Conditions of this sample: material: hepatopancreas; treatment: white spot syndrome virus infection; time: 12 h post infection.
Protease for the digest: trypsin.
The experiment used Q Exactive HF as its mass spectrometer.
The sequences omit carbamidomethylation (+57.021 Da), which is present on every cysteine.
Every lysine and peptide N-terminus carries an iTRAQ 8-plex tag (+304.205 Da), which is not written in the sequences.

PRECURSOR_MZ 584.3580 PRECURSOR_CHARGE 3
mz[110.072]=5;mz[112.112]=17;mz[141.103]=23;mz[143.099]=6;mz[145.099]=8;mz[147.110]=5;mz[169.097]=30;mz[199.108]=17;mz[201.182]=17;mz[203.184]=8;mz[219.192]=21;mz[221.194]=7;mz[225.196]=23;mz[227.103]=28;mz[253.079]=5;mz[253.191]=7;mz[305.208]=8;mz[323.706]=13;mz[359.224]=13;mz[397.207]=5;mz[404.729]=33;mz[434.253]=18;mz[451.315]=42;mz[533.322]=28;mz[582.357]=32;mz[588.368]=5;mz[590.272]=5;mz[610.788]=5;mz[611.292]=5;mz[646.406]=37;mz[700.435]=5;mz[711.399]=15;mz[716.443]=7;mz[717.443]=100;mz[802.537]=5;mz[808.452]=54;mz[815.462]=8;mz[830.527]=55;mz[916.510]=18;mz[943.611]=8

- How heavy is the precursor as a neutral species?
  1750.052 Da, found by subtracting 1.00728 from the m/z and multiplying the difference by 3.

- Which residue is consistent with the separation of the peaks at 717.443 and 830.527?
  The spacing of 113.084 matches leucine or isoleucine (L/I), whose residue mass is 113.084.

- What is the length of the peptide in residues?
  A total of 10 residues.

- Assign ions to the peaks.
  y1: 451.315
y2: 582.357
y3: 711.399
y4: 808.452
y4^2: 404.729
b1: 434.253
b2: 533.322
b3: 646.406
b4: 717.443
b5: 830.527
b6: 943.611
a5: 802.537
int. PE-CO: 199.108
int. PE: 227.103

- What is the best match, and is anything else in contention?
  EVLALLPEMK
Match confidence: very strong